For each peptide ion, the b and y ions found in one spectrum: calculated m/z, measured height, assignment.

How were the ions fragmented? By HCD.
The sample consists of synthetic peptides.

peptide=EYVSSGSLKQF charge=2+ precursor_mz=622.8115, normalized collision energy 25
166.086 24 y1
293.113 73 b2
294.145 16 y2
392.182 17 b3
422.240 20 y3
427.224 4 y8++
476.243 1 b9++
476.759 8 y9++
479.214 4 b4
535.324 7 y4
540.272 4 b10++
558.290 2 y10++
566.246 1 b5
679.377 33 y6
710.299 2 b7
766.409 36 y7
823.383 4 b8
853.441 100 y8
951.478 7 b9
952.510 44 y9
1079.537 9 b10
1115.573 1 y10

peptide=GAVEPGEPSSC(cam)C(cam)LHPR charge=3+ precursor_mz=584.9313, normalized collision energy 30
129.066 3 b2
175.119 2 y1
228.134 25 b3
272.172 20 y2
357.177 8 b4
409.231 8 y3
454.230 1 b5
465.208 2 y7++
508.724 3 y8++
522.315 2 y4
557.250 60 y9++
621.771 3 y10++
640.294 1 b7
650.282 9 y11++
682.345 3 y5
698.808 100 y12++
763.330 4 y13++
929.408 5 y7
1016.440 5 y8
1113.493 27 y9
1299.557 2 y11

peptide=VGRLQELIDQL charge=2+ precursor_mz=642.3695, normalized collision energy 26
132.102 3 y1
157.097 1 b2
260.160 17 y2
313.198 3 b3
342.195 3 b6++
375.187 24 y3
398.737 20 b7++
426.282 3 b4
455.279 16 b8++
488.271 5 y4
512.793 36 b9++
554.341 13 b5
576.822 24 b10++
601.356 3 y5
683.383 18 b6
730.398 1 y6
796.468 53 b7
858.457 1 y7
909.552 100 b8
1024.579 45 b9
1152.637 9 b10
1184.663 1 y10